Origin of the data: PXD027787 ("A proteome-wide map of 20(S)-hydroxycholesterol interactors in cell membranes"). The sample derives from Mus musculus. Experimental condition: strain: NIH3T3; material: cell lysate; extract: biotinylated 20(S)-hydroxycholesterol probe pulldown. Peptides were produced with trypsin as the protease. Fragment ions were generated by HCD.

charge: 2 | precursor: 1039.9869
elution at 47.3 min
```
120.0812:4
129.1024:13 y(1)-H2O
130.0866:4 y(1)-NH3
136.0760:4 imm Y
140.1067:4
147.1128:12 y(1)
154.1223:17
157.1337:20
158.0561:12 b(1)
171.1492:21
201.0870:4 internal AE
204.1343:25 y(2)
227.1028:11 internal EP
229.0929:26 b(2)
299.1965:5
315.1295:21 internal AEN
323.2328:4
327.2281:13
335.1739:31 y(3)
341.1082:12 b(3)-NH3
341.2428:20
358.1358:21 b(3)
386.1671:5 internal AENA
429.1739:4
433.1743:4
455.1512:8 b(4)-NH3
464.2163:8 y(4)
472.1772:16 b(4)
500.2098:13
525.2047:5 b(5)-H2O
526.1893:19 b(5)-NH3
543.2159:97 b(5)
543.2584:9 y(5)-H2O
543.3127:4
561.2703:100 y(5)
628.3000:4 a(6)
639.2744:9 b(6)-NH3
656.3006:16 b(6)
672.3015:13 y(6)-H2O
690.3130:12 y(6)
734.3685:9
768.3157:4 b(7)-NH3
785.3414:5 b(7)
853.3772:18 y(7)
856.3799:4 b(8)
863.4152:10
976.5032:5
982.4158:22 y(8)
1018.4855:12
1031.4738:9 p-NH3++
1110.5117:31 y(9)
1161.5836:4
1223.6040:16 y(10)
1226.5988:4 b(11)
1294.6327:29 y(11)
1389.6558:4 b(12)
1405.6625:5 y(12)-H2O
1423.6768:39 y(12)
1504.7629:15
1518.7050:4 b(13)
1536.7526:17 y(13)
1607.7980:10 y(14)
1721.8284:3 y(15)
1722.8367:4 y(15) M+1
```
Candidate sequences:
1. (carb)-NAENAIEALKEYEPEMGK: 85%
Mods: carbamylation on the N-terminus; Chemical formula: C88H139N23O33S; Precursor error: -1.6 ppm; Bonds covered: 17 of 17; Measured neutral mass: 2077.959 Da; Residues whose order the peaks leave open: none